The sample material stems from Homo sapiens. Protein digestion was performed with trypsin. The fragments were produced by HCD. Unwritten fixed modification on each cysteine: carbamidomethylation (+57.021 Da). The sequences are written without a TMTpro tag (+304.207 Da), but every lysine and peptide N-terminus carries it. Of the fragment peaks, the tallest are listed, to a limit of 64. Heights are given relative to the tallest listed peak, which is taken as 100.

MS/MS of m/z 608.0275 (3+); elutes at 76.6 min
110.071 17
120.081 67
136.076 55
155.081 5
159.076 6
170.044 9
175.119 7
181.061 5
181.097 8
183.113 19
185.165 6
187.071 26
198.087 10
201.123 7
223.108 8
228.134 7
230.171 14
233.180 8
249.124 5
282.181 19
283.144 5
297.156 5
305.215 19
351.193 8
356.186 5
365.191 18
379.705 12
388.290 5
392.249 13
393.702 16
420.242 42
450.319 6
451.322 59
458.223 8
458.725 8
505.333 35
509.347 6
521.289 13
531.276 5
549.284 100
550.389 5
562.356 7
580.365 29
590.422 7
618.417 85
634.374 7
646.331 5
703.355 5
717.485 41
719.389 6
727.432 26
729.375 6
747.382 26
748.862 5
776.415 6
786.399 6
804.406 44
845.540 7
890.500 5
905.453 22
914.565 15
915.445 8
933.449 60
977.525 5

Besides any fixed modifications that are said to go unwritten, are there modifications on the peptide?
Modifications to report: none.

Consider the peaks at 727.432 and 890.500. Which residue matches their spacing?
The match is tyrosine (Y): gap 163.068, residue mass 163.063.

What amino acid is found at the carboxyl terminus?
Lysine, symbol K.

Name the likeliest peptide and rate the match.
1. SLLVQSYFEK (prob. 0.99)

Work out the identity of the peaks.
120.081: imm. F
136.076: imm. Y
228.134: internal VQ
305.215: whole tag
392.249: b1
451.322: y1
505.333: b2
562.356: y2-18
580.365: y2
590.422: a3
618.417: b3
717.485: b4
727.432: y3
845.540: b5
890.500: y4
914.565: b6-18
977.525: y5

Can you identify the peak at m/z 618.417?
m/z 618.417 is identified as b3, representing the first 3 residues (SLL), charge 1+.

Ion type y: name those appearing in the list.
y1, y2, y3, y4 and y5.

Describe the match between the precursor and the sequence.
The calculated m/z comes out at 608.0251, for an error of +4.0 ppm.

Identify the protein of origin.
Zinc finger protein 100 (ZNF100, Q8IYN0), residues 23 to 32.